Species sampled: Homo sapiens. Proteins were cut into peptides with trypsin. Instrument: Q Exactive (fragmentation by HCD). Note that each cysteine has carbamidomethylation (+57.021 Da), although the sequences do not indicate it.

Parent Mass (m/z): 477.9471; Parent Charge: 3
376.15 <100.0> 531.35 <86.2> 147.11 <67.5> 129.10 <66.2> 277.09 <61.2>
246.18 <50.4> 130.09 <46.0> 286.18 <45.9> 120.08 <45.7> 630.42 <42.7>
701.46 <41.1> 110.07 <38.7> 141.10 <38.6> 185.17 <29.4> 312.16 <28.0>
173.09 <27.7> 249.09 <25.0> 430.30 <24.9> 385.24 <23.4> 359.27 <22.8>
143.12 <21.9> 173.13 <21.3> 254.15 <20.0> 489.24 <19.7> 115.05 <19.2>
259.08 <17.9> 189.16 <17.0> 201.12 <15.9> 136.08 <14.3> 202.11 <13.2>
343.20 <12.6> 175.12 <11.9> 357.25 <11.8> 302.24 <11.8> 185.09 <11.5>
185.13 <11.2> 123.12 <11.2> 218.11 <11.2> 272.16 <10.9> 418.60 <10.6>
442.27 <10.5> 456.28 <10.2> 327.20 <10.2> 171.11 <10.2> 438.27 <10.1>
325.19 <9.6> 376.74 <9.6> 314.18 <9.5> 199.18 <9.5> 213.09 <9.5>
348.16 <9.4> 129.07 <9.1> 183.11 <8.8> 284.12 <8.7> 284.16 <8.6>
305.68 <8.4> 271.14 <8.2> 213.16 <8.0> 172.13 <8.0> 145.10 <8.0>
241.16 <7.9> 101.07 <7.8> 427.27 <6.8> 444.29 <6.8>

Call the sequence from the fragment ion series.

Precursor record: m/z 477.9471 | charge 3+ | neutral mass 1430.819 Da.

y series from the C-terminal end, starting value H2O + H+ (19.018):
y1 147.11: +128.09 = K
y2 246.18: +99.07 = V
y3 359.27: +113.09 = L/I
y4 430.30: +71.03 = A
y5 531.35: +101.05 = T
y6 630.42: +99.07 = V
y7 701.46: +71.04 = A
Step from the last y ion to MH+: 730.37 = a gap, not read here

b ions: N-terminus first, starting mass one proton (1.007):
b2 277.09: +276.08 = perhaps E + M(+15.99) (order unknown)
b3 376.15: +99.06 = V
b4 489.24: +113.09 = L/I

The complement of y 701.46 lies 242.13 from b 489.24: perhaps E + L/I, or K + N (order unknown)

Sequence with mass gaps: (276.08 Da)VL(242.13 Da)AVTALVK. Read L as L or I.

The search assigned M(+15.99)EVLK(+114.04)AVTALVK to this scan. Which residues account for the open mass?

276.08 = M(+15.99)E (calculated 276.078)
242.13 = K(+114.04) (calculated 242.138)
Its calculated mass is 1430.817 Da, and the precursor gives 1430.819.

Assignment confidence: very high, 99%
Fragment annotation: y1-18 = 129.10 | y1-17 = 130.09 | int(AV-28) = 143.12 | int(TA-28) = 145.10 | y1 = 147.11 | int(AV) = 171.11 | int(TA) = 173.09 | int(VT-28) = 173.13 | int(VT-18) = 183.11 | int(AL) = 185.13 | int(VL-28) = 185.17 | int(VT) = 201.12 | b2-64 = 213.09 | int(VL) = 213.16 | y2 = 246.18 | a2 = 249.09 | int(AVT-18) = 254.15 | b2-18 = 259.08 | int(AVT) = 272.16 | b2 = 277.09 | int(TAL) = 286.18 | b3-64 = 312.16 | int(K(+114.04)A) = 314.18 | int(AVTA) = 343.20 | a3 = 348.16 | y3 = 359.27 | b3 = 376.15 | int(VTAL) = 385.24 | int(LK(+114.04)A) = 427.27 | y4 = 430.30 | b4 = 489.24 | y5 = 531.35 | y6 = 630.42 | y7 = 701.46